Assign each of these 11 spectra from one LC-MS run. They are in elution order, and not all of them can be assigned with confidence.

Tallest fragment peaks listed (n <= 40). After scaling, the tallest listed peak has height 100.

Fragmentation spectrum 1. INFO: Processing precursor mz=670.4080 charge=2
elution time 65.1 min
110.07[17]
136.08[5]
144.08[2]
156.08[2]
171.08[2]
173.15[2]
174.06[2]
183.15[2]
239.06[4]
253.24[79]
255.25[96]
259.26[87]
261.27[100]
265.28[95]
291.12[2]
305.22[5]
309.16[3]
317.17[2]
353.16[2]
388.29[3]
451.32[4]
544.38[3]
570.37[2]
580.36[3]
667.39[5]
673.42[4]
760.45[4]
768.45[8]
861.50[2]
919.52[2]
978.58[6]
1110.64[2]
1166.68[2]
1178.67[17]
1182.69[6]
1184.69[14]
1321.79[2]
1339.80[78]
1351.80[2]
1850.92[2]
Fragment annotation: 305.22 = whole tag; 451.32 = y1; 544.38 = a3; 580.36 = y2; 667.39 = y3; 673.42 = b4; 760.45 = b5; 768.45 = y4; 978.58 = y6; 1339.80 = parent
Candidates: {"[TMTpro]-GPITSEK[TMTpro]": "90%"}
Precursor error: +0.8 ppm
Share of listed intensity explained: 18%
Backbone bonds with an ion: 5 of 6

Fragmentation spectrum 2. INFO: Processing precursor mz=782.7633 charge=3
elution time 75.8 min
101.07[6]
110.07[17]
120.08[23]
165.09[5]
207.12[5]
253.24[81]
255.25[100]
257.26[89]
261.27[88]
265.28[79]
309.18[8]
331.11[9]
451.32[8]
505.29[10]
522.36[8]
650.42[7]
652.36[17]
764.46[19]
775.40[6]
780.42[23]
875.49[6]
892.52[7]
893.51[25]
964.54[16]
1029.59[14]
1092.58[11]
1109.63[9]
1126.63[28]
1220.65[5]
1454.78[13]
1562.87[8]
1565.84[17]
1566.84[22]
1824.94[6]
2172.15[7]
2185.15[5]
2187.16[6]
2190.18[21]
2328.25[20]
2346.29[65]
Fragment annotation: 101.07 = imm(Q); 110.07 = imm(H); 120.08 = imm(F); 451.32 = y1; 505.29 = b2; 522.36 = y2; 650.42 = y3; 652.36 = b3; 764.46 = y4; 780.42 = b4; 875.49 = b5-H2O; 892.52 = y5; 893.51 = b5; 964.54 = b6; 1029.59 = y6; 1126.63 = y7; 1220.65 = b8; 1454.78 = b10; 1566.84 = y11; 1824.94 = b13; 2346.29 = parent
Candidates: {"[TMTpro]-EAFQLAQQPHQNQAK[TMTpro]": "99%"}
Precursor error: -2.4 ppm
Share of listed intensity explained: 38%
Backbone bonds with an ion: 12 of 14

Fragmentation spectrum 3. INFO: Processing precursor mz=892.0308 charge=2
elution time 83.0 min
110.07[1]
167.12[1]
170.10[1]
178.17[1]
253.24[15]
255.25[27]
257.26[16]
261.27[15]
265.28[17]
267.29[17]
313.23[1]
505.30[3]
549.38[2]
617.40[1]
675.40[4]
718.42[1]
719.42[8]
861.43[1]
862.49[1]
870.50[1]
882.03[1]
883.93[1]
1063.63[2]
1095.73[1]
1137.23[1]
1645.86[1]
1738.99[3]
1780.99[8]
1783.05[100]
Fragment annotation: 505.30 = b2; 719.42 = b4
Candidates: {"[TMTpro]-AEITPPPPQPK[TMTpro]": "60%"}

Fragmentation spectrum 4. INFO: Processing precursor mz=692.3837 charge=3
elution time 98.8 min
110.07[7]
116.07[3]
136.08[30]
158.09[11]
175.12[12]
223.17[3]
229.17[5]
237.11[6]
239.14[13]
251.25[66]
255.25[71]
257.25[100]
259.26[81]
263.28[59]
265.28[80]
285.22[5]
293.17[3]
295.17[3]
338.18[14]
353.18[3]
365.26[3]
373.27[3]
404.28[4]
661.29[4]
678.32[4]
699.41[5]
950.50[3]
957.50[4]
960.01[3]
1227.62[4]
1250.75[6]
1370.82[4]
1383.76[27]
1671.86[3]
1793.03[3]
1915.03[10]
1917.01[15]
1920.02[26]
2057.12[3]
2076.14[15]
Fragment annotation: 136.08 = imm(Y); 158.09 = y1-NH3; 175.12 = y1; 338.18 = y2; 404.28 = b1; 661.29 = y5-NH3; 678.32 = y5; 699.41 = b7(2+); 1250.75 = b6; 1671.86 = y11
Candidates: {"[TMTpro]-VGLDEK[TMTpro]FPQDYR": "90%"}
Precursor error: -2.5 ppm
Share of listed intensity explained: 13%
Backbone bonds with an ion: 5 of 11

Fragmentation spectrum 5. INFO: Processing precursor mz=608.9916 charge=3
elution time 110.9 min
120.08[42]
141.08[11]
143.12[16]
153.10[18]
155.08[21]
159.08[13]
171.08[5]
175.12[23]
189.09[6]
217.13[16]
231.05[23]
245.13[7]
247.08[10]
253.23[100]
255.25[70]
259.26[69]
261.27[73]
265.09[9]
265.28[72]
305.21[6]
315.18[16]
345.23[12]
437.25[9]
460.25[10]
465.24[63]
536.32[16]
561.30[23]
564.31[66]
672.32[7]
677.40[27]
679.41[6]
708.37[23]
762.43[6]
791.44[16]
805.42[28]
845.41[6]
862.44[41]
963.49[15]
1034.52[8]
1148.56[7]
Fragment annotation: 120.08 = imm(F); 155.08 = internal-GP; 175.12 = y1; 245.13 = internal-PF; 305.21 = whole tag; 345.23 = y3; 437.25 = a1; 460.25 = y4; 465.24 = b1; 536.32 = a2; 561.30 = y5; 564.31 = b2; 677.40 = b3; 708.37 = y6; 791.44 = b4; 805.42 = y7; 845.41 = y8-NH3; 862.44 = y8; 963.49 = y9; 1034.52 = y10; 1148.56 = y11
Candidates: {"[TMTpro]-C[Carbamidomethyl]VINATGPFTDAVR": "99%"}
Precursor error: +0.3 ppm
Share of listed intensity explained: 46%
Backbone bonds with an ion: 12 of 13

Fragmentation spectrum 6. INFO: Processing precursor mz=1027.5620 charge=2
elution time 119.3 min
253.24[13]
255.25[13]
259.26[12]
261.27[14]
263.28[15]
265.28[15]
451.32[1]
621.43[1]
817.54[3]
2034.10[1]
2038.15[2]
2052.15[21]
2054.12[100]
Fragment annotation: 451.32 = y1; 621.43 = y3; 817.54 = y5; 2054.12 = parent
Candidates: {"[TMTpro]-SWC[Carbamidomethyl]QEELPVAVK[TMTpro]": "90%"}
Precursor error: -3.4 ppm
Share of listed intensity explained: 50%
Backbone bonds with an ion: 3 of 11

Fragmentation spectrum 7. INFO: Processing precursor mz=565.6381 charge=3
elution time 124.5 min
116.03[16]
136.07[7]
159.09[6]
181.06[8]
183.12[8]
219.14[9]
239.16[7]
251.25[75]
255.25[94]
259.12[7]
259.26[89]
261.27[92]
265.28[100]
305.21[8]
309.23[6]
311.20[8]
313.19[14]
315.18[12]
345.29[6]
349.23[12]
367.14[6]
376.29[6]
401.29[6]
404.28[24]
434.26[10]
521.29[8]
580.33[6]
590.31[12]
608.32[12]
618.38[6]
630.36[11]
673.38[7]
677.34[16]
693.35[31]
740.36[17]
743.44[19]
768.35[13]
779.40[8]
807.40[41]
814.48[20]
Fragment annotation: 305.21 = whole tag; 401.29 = y3; 434.26 = b1; 521.29 = b2; 580.33 = a3; 590.31 = b3-H2O; 608.32 = b3; 630.36 = y5; 740.36 = a4; 743.44 = y6; 768.35 = b4; 814.48 = y7
Candidates: {"[TMTpro]-ESSC[Carbamidomethyl]LALNDLLR": "90%"}
Precursor error: -4.1 ppm
Share of listed intensity explained: 16%
Backbone bonds with an ion: 8 of 11

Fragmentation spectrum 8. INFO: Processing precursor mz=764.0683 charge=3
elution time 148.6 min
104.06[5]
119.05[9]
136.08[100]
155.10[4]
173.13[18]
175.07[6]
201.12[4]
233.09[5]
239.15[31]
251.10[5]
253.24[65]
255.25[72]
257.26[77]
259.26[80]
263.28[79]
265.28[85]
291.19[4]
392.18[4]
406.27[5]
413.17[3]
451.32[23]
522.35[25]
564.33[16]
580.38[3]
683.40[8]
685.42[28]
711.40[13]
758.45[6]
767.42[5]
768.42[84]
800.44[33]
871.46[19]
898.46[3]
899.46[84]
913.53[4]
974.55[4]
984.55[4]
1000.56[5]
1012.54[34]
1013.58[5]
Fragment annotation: 136.08 = imm(Y); 392.18 = internal-IYD; 451.32 = y1; 522.35 = y2; 564.33 = b3; 683.40 = a4; 685.42 = y3; 711.40 = b4; 768.42 = b5; 800.44 = y4; 871.46 = a6; 899.46 = b6; 913.53 = y5; 984.55 = a7; 1000.56 = y6; 1012.54 = b7
Candidates: {"[TMTpro]-TTGFGMIYDSLDYAK[TMTpro]": "99%"}
Precursor error: -0.8 ppm
Share of listed intensity explained: 45%
Backbone bonds with an ion: 11 of 14

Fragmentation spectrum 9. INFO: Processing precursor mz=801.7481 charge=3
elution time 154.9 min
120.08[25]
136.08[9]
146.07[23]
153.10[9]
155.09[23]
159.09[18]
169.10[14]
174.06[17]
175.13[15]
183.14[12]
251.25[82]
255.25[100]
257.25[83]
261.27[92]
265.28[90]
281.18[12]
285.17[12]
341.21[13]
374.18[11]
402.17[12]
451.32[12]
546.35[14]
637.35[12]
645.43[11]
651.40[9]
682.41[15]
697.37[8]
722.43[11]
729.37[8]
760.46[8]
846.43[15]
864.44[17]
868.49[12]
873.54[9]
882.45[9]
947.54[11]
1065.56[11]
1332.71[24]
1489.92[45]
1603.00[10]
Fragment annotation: 146.07 = a1; 159.09 = imm(W); 174.06 = b1; 374.18 = a3; 402.17 = b3; 451.32 = y1; 682.41 = y4; 868.49 = y5; 1332.71 = y11
Candidates: {"[Acetyl]-MDLVGVSTPEPGPAAAWGSSK[TMTpro]": "90%"}
Precursor error: +4.7 ppm
Share of listed intensity explained: 15%
Backbone bonds with an ion: 6 of 20

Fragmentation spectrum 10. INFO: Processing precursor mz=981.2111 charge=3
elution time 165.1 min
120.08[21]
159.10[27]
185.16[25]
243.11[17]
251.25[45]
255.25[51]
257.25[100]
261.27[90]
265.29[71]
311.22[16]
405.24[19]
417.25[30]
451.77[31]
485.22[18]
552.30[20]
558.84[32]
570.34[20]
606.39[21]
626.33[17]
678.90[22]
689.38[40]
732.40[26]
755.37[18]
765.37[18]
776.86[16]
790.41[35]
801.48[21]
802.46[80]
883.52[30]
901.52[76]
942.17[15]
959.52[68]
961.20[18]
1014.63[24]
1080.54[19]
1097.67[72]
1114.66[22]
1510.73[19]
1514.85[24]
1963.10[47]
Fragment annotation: 417.25 = y3; 689.38 = b4; 732.40 = y6; 802.46 = b5; 883.52 = b6-H2O; 901.52 = b6; 959.52 = y9; 1014.63 = b7; 1097.67 = b8-H2O
Candidates: {"[TMTpro]-TEPGLVLTLGQGDVGQLGLGESVLER": "90%"}
Precursor error: +0.8 ppm
Share of listed intensity explained: 32%
Backbone bonds with an ion: 7 of 25

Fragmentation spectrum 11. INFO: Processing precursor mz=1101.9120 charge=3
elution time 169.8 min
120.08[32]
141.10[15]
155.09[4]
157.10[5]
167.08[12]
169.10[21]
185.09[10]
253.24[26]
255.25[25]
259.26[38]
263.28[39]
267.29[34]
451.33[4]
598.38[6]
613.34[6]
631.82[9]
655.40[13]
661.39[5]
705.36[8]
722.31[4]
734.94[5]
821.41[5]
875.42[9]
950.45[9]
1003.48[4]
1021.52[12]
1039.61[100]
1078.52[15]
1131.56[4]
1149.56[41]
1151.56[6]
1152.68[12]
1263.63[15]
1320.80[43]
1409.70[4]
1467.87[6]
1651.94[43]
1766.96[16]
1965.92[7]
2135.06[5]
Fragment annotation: 120.08 = imm(F); 169.10 = internal-PA; 185.09 = internal-PS; 451.33 = y1; 598.38 = y2; 613.34 = internal-PSFPAL; 655.40 = y3; 821.41 = b4; 950.45 = b5; 1003.48 = b6-H2O; 1039.61 = y7; 1078.52 = b7; 1131.56 = b8-H2O; 1149.56 = b8; 1152.68 = y8; 1320.80 = y10; 1409.70 = b10; 1467.87 = y11; 1651.94 = y13; 1766.96 = y14; 1965.92 = b15-H2O
Candidates: {"[TMTpro]-NEC[Carbamidomethyl]LEAGALFQDPSFPALPSSLGFK[TMTpro]": "99%"}
Precursor error: -0.0 ppm
Share of listed intensity explained: 59%
Backbone bonds with an ion: 14 of 24

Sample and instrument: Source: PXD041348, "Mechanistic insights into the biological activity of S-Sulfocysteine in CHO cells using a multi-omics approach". Source organism: Cricetulus griseus. Sample conditions: run type: fraction series; strain: CHO-K1 GS; material: cells; extract: tryptic peptides, high pH reversed-phase fraction; fraction: fraction 3. Protein cleavage by trypsin. Acquisition instrument: timsTOF Pro.